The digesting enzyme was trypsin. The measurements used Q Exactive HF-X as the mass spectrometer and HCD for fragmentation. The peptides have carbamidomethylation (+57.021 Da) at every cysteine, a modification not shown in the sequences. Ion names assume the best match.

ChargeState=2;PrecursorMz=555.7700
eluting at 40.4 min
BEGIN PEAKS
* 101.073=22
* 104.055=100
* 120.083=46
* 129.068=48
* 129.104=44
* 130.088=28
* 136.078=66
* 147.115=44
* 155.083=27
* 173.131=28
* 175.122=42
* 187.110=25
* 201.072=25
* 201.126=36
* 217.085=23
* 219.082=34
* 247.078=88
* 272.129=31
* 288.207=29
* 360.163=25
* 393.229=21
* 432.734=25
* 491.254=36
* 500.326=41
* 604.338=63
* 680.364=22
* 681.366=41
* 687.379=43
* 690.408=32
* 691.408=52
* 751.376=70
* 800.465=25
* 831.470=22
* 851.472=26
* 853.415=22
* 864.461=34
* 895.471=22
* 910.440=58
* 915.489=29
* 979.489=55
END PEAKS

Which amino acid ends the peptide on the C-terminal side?
K, that is, lysine.

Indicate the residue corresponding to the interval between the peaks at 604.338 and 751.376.
The interval measures 147.038 and matches methionine (M) with oxidation, residue mass 147.035.

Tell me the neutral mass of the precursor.
1109.525 Da, from (m/z − 1.00728) × 2.

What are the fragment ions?
- Imm-M, 104.055
- y1-H2O, 129.104
- y1-NH3, 130.088
- y1, 147.115
- a2, 219.082
- b2, 247.078
- b3, 360.163
- y7 2+, 432.734
- y4, 491.254
- y5, 604.338
- y6-CH4SO, 687.379
- y6, 751.376
- y7-CH4SO, 800.465
- y7, 864.461
- y8-CH4SO, 915.489
- y8, 979.489

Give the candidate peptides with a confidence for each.
MDIM(+15.99)LNTEK
Match confidence: firm

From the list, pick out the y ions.
y1, y4, y5, y6, y7 and y8.